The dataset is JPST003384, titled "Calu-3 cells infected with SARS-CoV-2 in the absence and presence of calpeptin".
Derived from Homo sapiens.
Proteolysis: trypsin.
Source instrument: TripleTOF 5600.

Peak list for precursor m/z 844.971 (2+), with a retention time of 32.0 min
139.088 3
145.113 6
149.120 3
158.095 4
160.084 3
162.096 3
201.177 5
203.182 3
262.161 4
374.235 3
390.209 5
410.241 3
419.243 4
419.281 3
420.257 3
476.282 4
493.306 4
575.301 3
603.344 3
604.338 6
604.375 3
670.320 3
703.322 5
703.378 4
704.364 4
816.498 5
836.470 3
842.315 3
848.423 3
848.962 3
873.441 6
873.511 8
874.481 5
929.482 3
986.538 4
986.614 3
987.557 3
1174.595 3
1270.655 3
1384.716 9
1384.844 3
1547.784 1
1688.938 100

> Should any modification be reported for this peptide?
Yes, record an iTRAQ 8-plex tag on the N-terminus.

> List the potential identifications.
[+304.2054]-NGQVIGIGAGQQSR
Confidence: 99%

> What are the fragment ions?
390.209 = y3; 575.301 = y5; 873.441 = y9; 986.538 = y10; 476.282 = b2; 604.338 = b3; 816.498 = b5; 873.511 = b6; 158.095 = y1-17; 836.470 = p-17^2; 1688.938 = p